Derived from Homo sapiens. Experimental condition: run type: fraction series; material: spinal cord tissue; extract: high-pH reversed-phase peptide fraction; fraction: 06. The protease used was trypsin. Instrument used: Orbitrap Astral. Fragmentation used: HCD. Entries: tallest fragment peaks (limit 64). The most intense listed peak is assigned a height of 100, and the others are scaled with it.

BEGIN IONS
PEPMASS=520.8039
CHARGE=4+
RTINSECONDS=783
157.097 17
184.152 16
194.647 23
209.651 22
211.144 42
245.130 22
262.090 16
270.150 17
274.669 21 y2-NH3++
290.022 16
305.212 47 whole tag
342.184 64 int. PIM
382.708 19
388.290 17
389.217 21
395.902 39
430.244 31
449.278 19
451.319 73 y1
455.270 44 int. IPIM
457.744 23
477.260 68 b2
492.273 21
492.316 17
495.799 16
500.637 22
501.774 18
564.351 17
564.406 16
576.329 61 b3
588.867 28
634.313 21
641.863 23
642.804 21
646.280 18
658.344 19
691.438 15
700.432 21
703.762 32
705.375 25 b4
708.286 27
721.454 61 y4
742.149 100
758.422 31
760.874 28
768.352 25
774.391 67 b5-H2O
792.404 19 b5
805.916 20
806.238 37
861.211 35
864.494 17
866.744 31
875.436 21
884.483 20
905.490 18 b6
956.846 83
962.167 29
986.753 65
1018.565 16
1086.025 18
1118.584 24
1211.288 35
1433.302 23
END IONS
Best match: (+304.21)-GDVESIPIMLVGNK(+304.21)
Estimated confidence: very high, 99%
PTMs: a TMTpro tag on the N-terminus and a TMTpro tag on K14 | Precursor error: -1.4 ppm | Intensity explained: 29% | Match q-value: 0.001 | Organism: Homo sapiens | Order taken from the database: G1-D2, P7-L10, V11-N13